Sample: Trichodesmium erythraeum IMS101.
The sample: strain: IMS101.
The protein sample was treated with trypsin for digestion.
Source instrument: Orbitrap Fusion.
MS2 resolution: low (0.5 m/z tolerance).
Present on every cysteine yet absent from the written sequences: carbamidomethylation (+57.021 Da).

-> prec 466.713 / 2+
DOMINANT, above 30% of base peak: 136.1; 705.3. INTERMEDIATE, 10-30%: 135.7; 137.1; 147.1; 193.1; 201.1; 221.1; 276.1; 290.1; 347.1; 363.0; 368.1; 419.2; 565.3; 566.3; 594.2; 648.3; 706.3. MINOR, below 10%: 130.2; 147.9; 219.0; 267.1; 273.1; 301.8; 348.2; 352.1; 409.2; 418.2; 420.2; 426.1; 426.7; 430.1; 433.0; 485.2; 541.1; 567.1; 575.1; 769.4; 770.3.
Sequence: YGM[Oxidation]FAAEK - 99%
Mods: oxidation on M3; Monoisotopic mass: 931.4110 Da; Bonds covered: 7 of 7; From protein: Cytochrome c6 (petJ, Q111R3); Observed mass: 931.411 Da
Fragment ions:
147.1  y1 +K
276.1  y2 +E
347.1  y3 +A
418.2  y4 +A
565.3  y5 +F
769.4  y7 +GM[Oxidation]
221.1  b2 +YG
368.1  b3 +M[Oxidation]
193.1  a2